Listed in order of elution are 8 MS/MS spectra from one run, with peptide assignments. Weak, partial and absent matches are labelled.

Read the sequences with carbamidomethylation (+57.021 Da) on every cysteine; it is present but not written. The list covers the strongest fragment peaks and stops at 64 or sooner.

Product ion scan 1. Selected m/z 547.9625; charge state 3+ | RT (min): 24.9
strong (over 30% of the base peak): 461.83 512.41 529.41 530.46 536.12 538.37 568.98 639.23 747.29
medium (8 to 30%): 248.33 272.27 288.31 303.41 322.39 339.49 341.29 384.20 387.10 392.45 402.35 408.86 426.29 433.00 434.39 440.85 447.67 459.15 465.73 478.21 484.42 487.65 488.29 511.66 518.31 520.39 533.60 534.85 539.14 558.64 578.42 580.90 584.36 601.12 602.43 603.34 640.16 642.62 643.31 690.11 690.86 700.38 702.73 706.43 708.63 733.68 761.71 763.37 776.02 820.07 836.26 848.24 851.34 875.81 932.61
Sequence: ETQFLTAGHVVGVQR, 0.99
Fragment ions:
m/z 384.20: y_3-H2O
m/z 402.35: y_3
m/z 426.29: y_8++
m/z 459.15: y_4
m/z 461.83: y_9++
m/z 512.41: y_10++
m/z 568.98: y_11++
m/z 639.23: y_6-H2O
m/z 640.16: y_6-H2O iso1
m/z 642.62: y_12++
m/z 706.43: y_13++
m/z 848.24: b_8
m/z 851.34: y_8

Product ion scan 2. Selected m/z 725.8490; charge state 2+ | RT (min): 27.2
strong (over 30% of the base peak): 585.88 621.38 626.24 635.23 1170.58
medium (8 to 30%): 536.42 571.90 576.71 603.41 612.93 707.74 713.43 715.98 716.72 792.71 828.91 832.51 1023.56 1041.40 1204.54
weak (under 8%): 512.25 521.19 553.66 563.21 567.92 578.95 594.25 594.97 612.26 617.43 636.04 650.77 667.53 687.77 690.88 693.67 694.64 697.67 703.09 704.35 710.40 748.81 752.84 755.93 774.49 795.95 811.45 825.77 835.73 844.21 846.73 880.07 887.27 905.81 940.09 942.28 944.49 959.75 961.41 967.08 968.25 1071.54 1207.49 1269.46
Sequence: not identified

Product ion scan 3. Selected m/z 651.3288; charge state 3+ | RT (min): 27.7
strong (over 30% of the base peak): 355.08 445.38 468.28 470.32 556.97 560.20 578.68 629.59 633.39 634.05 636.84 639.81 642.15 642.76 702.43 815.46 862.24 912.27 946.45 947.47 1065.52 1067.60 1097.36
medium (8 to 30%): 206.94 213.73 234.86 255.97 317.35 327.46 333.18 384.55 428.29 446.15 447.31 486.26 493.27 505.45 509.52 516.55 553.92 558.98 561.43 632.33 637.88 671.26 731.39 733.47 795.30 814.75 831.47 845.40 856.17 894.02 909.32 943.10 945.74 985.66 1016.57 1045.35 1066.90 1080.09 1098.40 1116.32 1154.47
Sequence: none found

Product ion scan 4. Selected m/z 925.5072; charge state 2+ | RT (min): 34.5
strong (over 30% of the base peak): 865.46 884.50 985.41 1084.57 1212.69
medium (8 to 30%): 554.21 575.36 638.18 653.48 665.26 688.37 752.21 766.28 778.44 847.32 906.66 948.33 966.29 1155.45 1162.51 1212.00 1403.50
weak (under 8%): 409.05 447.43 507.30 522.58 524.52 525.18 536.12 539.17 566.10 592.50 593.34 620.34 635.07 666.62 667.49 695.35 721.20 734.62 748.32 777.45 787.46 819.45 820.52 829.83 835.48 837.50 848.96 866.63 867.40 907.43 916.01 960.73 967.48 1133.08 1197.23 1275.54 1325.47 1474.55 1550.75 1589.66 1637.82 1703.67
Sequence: M[Oxidation]LTAILENIGIEEFLK, 0.45; alternatively something else, 0.55
Fragment ions:
m/z 536.12: y_4
m/z 665.26: y_5
m/z 778.44: y_6
m/z 835.48: y_7
m/z 884.50: b_8-H2O
m/z 948.33: y_8
m/z 1703.67: b_15

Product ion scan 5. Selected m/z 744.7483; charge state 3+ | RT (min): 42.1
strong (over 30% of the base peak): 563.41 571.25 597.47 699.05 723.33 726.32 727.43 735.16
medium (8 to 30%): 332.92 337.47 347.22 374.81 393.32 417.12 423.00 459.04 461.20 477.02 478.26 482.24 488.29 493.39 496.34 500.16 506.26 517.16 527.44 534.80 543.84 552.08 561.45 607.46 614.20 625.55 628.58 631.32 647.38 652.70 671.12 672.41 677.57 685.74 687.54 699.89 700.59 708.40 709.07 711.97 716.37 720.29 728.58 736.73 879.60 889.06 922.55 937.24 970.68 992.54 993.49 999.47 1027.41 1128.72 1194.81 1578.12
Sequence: no reliable match

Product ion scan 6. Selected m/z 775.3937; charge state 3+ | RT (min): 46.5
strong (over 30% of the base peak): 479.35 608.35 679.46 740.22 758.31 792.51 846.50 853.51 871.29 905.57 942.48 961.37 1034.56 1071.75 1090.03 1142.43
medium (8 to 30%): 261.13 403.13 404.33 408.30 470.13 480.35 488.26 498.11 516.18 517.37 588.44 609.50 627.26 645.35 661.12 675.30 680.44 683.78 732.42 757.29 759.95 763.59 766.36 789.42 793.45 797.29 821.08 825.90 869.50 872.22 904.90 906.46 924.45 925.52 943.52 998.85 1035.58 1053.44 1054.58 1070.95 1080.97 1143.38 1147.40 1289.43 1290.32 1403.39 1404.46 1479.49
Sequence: not identified

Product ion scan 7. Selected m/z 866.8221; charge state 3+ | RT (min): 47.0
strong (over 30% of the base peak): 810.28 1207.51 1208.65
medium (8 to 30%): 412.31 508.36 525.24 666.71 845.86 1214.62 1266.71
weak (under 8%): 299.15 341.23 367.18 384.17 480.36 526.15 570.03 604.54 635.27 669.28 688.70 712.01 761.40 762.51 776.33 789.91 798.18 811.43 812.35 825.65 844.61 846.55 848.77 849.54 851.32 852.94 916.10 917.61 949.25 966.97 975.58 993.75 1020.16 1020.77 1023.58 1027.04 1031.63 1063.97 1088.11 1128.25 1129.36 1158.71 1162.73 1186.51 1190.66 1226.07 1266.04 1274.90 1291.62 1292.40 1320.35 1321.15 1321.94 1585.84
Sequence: AVPADVIVIAAGVRPAFNFTQGSGIK, 0.90
Fragment ions:
m/z 299.15: y_3-H2O
m/z 508.36: y_14+++
m/z 525.24: a_6
m/z 666.71: b_14++
m/z 712.01: y_13++
m/z 761.40: y_14++
m/z 789.91: y_15++
m/z 810.28: y_24+++
m/z 825.65: y_16++
m/z 917.61: y_18++
m/z 966.97: y_19++
m/z 1020.77: b_11
m/z 1023.58: y_20++
m/z 1158.71: b_13-H2O
m/z 1214.62: y_24++
m/z 1266.71: y_12

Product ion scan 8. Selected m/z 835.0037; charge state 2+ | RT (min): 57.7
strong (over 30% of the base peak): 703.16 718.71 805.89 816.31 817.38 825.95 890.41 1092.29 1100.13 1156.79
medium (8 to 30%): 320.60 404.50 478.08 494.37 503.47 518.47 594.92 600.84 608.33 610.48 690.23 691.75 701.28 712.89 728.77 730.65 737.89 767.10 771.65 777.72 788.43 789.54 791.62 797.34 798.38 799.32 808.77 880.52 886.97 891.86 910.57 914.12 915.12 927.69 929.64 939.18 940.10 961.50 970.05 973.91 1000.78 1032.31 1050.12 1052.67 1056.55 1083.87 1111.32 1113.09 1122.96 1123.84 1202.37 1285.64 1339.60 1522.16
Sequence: unassigned

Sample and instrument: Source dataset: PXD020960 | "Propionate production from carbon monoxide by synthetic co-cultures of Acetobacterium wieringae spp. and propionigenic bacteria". Organisms in this study: Acetobacterium wieringae and Anaerotignum neopropionicum DSM 3847. Conditions of this sample: strain: Acetobacterium wieringae strain JM + Anaerotignum neopropionicum DSM 3847; material: cell pellet; treatment: carbon monoxide with 20 mM acetate; medium: basal medium with 1 mM formate, 0.1 g/L yeast extract, 20 mM acetate, CO/N2/CO2 (50:30:20) headspace; time: day 4; extract: SDS lysate, in-gel trypsin digest; fraction: gel slice 1. Enzymatic digestion was performed using trypsin. The measurements used LTQ Orbitrap as the mass spectrometer and CID for fragmentation. Fragments were measured at unit resolution, so match them within 0.5 m/z.